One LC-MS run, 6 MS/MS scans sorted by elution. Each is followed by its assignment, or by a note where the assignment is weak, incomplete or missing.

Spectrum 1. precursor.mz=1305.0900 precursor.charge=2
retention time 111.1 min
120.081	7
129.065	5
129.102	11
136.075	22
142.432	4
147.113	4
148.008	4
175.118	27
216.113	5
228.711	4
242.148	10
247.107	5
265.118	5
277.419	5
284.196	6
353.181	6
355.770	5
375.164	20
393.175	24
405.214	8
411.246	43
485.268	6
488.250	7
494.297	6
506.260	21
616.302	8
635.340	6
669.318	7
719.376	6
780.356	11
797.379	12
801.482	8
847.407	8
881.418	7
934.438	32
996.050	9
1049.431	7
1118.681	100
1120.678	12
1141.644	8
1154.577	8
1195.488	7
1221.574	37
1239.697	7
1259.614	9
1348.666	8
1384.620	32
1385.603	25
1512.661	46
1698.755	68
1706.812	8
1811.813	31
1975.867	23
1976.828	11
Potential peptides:
#1 YTQLQYIGEGAYGMVSSAYDHVR via the M+1 peak: fairly confident
Assignments: 1698.755 is y16, 1512.661 is y14, 411.246 is y3, 1221.574 is y11, 1384.620 is y12, 934.438 is y8, 1811.813 is y17, 175.118 is y1, 393.175 is b3, 136.075 is immonium Y, 506.260 is b4, 375.164 is b3-H2O, 797.379 is b6, 780.356 is b6-NH3, 242.148 is internal QL, 405.214 is internal LQY, 616.302 is b5-H2O, 847.407 is y7, 488.250 is b4-H2O, 265.118 is b2, 129.065 is internal GA, 247.107 is b2-H2O

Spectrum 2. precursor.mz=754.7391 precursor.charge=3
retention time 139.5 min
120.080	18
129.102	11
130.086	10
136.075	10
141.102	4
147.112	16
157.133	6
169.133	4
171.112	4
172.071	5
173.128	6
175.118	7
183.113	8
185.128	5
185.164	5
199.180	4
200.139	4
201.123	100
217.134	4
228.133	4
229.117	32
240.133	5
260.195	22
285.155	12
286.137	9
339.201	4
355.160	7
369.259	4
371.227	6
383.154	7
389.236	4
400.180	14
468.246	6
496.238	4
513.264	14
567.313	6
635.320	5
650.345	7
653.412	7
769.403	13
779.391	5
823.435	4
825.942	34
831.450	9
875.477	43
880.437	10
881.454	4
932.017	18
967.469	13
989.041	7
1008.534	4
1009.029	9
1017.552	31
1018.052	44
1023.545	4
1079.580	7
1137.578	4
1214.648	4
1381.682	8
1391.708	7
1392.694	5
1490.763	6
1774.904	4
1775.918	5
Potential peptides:
#1 DLGNLVLRPFGLSTENFQ(deam)IK: fairly confident
#2 DLGNLVLRPFGLSTEN(deam)FQIK: doubtful
Localization is not certain.
Assignments, assuming the first: 201.123 is a2, 1018.052 is y18^2+i, 875.477 is y15^2, 825.942 is y14^2, 229.117 is b2, 1017.552 is y18^2, 260.195 is y2, 120.080 is immonium F, 932.017 is y16^2, 147.112 is y1, 513.264 is b5, 400.180 is b4, 769.403 is y13^2, 967.469 is y8, 285.155 is internal LGN, 129.102 is y1-H2O, 130.086 is y1-NH3, 880.437 is y7, 1009.029 is y18-NH3^2, 286.137 is b3, 1381.682 is y12, 650.345 is y5, 383.154 is b4-NH3, 989.041 is y17^2, 371.227 is y3-H2O, 172.071 is internal GN, 779.391 is y6, 496.238 is b5-NH3, 1137.578 is y10, 369.259 is internal VLR, 200.139 is internal NL-CO, 171.112 is internal LG, 389.236 is y3, 228.133 is internal NL, 1008.534 is y18-H2O^2

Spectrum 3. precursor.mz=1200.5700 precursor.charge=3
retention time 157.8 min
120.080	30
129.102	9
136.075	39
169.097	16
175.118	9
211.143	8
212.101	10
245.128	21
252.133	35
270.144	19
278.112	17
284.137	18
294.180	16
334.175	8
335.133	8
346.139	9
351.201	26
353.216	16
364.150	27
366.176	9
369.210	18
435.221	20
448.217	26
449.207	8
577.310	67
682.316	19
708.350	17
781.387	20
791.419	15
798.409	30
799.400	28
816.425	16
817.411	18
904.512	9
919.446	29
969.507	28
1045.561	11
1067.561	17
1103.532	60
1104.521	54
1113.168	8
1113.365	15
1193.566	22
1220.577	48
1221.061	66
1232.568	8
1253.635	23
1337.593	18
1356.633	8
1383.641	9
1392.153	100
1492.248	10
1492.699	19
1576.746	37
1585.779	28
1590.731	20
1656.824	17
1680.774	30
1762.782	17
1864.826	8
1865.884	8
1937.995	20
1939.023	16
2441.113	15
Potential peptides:
#1 IGYNPATVPFVPISGWHGDN(deam)MLEPSPNMPWFK: tentative
#2 IGYNPATVPFVPISGWHGDNMLEPSPNMPWFK via the M+1 peak: doubtful
#3 IGYN(deam)PATVPFVPISGWHGDNMLEPSPNMPWFK: doubtful
Assignments, assuming the first: 577.310 is y4, 1221.061 is y21^2, 1103.532 is y9, 136.075 is immonium Y, 1576.746 is y28^2, 252.133 is internal PAT-H2O, 120.080 is immonium F, 798.409 is b8-H2O, 919.446 is y7, 799.400 is b8-NH3, 448.217 is b4, 270.144 is internal PAT, 1492.699 is y26^2, 369.210 is internal PATV, 708.350 is y5, 294.180 is y2, 816.425 is b8, 2441.113 is y21, 1383.641 is y24-H2O^2, 129.102 is y1-H2O, 1232.568 is y10, 335.133 is internal GYN, 334.175 is b3

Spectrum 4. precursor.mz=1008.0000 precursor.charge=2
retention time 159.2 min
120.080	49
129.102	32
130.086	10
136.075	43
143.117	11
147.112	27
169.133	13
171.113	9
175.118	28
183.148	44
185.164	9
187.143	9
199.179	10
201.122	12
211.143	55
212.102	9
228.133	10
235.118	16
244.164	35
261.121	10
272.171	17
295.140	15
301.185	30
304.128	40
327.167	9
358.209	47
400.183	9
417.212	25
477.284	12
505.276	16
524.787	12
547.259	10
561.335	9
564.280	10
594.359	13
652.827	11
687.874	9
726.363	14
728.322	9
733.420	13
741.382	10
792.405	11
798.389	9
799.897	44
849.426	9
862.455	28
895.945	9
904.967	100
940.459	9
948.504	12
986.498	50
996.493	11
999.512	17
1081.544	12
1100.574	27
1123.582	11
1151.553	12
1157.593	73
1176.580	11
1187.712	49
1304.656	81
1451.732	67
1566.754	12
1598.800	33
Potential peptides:
#1 (carb)-YPIFFFGTHETAFLGPK: confident
Assignments: 904.967 is y16^2, 1304.656 is y12, 1157.593 is y11, 1451.732 is y13, 211.143 is internal PI, 120.080 is immonium F, 358.209 is internal PIF, 183.148 is internal PI-CO, 799.897 is y14^2, 136.075 is immonium Y, 304.128 is b2, 244.164 is y2, 1598.800 is y14, 129.102 is y1-H2O, 301.185 is y3, 862.455 is y8, 147.112 is y1, 1100.574 is y10, 417.212 is b3, 999.512 is y9, 505.276 is internal PIFF, 295.140 is internal FF, 726.363 is y13^2, 733.420 is y7, 143.117 is internal LG-CO, 652.827 is y12^2, 130.086 is y1-NH3, 564.280 is b4, 561.335 is y5, 895.945 is y16-H2O^2, 171.113 is internal LG

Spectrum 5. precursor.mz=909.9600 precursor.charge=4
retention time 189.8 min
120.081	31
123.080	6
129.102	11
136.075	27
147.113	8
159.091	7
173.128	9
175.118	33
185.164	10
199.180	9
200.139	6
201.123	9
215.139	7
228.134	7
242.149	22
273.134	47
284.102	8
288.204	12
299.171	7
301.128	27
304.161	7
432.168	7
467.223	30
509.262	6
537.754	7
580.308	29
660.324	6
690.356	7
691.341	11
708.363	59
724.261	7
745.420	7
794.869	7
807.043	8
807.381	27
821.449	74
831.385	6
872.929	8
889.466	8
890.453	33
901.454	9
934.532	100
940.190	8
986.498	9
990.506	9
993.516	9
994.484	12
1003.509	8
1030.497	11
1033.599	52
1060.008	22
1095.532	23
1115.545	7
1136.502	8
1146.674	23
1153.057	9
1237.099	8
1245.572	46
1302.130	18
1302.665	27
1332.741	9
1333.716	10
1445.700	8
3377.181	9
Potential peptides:
#1 NWMNSLGVNPHVNHLYADLQDALVILQLYER via the M+1 peak: leaning
Assignments: 934.532 is y7, 821.449 is y6, 708.363 is y5, 1033.599 is y8, 273.134 is a2, 1245.572 is b22^2, 175.118 is y1, 467.223 is y3, 580.308 is y4, 301.128 is b2, 136.075 is immonium Y, 807.381 is b21^3+i, 1146.674 is y9, 242.149 is internal LQ, 1302.130 is b23^2, 691.341 is y5-NH3, 173.128 is internal SL-CO, 201.123 is internal SL, 1332.741 is y11, 284.102 is b2-NH3, 807.043 is b21^3, 159.091 is immonium W, 432.168 is b3, 304.161 is y2, 690.356 is y5-H2O

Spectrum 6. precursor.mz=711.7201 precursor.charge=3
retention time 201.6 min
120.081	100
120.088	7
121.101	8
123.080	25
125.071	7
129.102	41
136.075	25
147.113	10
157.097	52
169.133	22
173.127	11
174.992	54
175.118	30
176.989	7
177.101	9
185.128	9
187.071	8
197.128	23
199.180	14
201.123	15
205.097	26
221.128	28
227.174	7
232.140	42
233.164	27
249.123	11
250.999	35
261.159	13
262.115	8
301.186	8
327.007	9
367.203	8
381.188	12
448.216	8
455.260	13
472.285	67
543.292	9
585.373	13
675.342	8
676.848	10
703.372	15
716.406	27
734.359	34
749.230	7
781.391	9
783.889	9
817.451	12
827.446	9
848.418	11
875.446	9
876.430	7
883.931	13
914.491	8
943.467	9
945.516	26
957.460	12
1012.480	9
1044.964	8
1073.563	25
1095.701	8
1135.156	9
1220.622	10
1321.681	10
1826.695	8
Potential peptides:
#1 (carb)-LLPVFAQTFQQTMLPSIR: confident
Assignments: 120.081 is immonium F, 472.285 is y4, 157.097 is b1, 129.102 is a1, 175.118 is y1, 716.406 is y6, 945.516 is y8, 1073.563 is y9, 585.373 is y5, 455.260 is y4-NH3, 817.451 is y7, 1220.622 is y10, 1321.681 is y11, 875.446 is y15-NH3^2, 543.292 is internal PVFAQ, 448.216 is internal FAQT

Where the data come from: The sample under study is from Homo sapiens. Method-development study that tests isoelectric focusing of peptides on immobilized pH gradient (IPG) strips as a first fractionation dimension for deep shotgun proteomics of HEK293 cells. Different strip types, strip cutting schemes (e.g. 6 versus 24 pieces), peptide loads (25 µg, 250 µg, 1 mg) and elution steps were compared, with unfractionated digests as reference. HEK293 protein digest; peptides focused on 7 cm IPG strips (pH 3-10 linear or other gradients), strips cut into pieces, peptides eluted and analysed by LC-MS/MS on a Q Exactive. Proteolysis: trypsin. Acquired with HCD fragmentation.